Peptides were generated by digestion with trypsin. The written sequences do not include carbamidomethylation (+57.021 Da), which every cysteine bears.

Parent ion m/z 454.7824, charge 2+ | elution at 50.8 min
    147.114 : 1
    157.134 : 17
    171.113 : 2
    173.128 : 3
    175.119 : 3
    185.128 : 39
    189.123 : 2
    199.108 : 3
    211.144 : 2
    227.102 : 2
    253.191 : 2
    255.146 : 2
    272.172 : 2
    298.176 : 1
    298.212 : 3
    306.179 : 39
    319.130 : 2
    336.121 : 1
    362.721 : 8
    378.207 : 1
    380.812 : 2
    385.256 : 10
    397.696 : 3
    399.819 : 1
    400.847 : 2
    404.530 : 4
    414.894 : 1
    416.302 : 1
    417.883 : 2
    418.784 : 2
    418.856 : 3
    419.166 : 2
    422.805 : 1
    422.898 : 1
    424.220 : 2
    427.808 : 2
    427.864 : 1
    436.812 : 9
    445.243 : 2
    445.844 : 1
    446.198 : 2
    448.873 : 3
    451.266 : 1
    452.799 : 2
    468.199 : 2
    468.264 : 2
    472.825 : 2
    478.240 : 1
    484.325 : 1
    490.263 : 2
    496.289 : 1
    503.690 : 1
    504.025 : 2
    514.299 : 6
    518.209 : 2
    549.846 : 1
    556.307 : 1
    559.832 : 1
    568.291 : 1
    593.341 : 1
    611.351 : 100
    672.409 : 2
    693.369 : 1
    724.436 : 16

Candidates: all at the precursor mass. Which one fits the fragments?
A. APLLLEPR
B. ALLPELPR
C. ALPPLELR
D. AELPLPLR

B. b and y ions matched: 3 for A, 10 for B, 4 for C and 2 for D.

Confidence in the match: 0.99
Marked peaks: y5 = 611.351, b2 = 185.128, y5(2+) = 306.179, a2 = 157.134, y6 = 724.436, y3 = 385.256, y6(2+) = 362.721, y4 = 514.299, b3 = 298.212, y1 = 175.119, int PE-28 = 199.108, int PE = 227.102, y2-17 = 255.146, int LP = 211.144, y2 = 272.172, y5-18 = 593.341, y4-18 = 496.289